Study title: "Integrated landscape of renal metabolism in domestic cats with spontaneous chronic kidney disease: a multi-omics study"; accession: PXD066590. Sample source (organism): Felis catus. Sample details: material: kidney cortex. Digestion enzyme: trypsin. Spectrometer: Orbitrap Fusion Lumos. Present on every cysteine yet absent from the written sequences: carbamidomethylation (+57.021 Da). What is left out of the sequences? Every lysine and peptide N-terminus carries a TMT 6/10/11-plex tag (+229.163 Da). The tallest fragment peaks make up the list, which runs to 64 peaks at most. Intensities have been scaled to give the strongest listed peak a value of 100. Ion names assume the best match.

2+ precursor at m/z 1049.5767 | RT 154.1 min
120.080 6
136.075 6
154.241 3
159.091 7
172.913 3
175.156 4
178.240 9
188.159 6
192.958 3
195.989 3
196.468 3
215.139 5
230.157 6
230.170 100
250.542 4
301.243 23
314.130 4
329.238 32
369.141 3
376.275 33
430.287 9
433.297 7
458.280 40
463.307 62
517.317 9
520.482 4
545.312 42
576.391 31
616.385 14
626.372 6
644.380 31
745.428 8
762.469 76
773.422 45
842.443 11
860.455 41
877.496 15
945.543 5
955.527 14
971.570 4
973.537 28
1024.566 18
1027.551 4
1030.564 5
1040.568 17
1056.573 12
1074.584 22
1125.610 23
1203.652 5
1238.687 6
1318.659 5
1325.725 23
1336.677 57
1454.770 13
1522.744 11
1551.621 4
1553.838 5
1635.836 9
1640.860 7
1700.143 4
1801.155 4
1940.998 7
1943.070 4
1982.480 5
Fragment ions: immonium F 120.08; immonium W 159.09; LT internal 215.14; intact tag 230.17; a1 301.24; b1 329.24; y1 376.28; a2 430.29; b2 458.28; y2 463.31; a3 517.32; b3 545.31; y3 576.39; a4 616.39; b4-H2O 626.37; b4 644.38; a5 745.43; y4 762.47; b5 773.42; b6-H2O 842.44; b6 860.46; y5 877.50; a7 945.54; b7-H2O 955.53; b7 973.54; y6 1024.57; parent-H2O 2+ 1040.57; b8-H2O 1056.57; b8 1074.58; y7 1125.61; b9-H2O 1203.65; y8 1238.69; b10-H2O 1318.66; y9 1325.73; b10 1336.68; y10 1454.77; y11 1553.84; b12 1635.84; y12 1640.86
Assignment: VESVESLTFDWISK
Match confidence: high, 99%
Modified residues: only the fixed ones; Monoisotopic mass: 2097.1400 Da; Precursor error: -0.5 ppm; Share of listed intensity explained: 88%; Protein: EGF-like domain-containing protein (LRP2, A0ABI8A380); Location: 781-794; Species: Felis catus; Order not fixed by the main ion series: none